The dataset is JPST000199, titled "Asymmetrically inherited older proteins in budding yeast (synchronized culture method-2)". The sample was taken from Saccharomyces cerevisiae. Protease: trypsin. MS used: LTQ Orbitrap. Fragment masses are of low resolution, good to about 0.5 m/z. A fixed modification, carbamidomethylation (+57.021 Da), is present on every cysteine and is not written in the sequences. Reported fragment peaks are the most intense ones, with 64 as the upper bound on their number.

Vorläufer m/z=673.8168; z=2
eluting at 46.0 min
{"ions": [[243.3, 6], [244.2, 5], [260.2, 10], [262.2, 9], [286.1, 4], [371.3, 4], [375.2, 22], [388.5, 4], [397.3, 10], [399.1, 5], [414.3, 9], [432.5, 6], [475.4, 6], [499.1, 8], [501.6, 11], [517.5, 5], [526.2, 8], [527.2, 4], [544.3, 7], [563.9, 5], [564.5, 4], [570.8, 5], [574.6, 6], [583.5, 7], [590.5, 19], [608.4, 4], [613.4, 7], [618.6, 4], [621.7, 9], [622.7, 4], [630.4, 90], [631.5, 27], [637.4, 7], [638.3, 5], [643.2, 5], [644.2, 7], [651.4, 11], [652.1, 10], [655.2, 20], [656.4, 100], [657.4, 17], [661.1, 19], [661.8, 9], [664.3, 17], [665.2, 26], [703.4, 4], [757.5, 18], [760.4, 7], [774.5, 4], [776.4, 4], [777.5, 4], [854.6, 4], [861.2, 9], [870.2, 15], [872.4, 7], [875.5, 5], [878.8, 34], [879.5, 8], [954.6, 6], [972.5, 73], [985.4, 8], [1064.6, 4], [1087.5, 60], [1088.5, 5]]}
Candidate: MQDPDGIDINTK
Conf.: secure
PTMs: none
Monoisotopic mass: 1345.6184 Da
Mass error: +0.5 ppm
From protein: Condensin complex subunit 3 (YCG1, Q06680)
Neutral mass: 1345.619 Da
Order taken from the database: N10-K12
Ions assigned:
ion	m/z
b2-NH3	243.3
b2	260.2
b3	375.2
y4	475.4
y10²⁺	544.3
y5	590.5
y11²⁺	608.4
b6	644.2
precursor-H2O²⁺	665.2
y6	703.4
b7	757.5
y7	760.4
b8	872.4
y8	875.5
y9-H2O	954.6
y9	972.5
b9	985.4
y10	1087.5
y10 13C	1088.5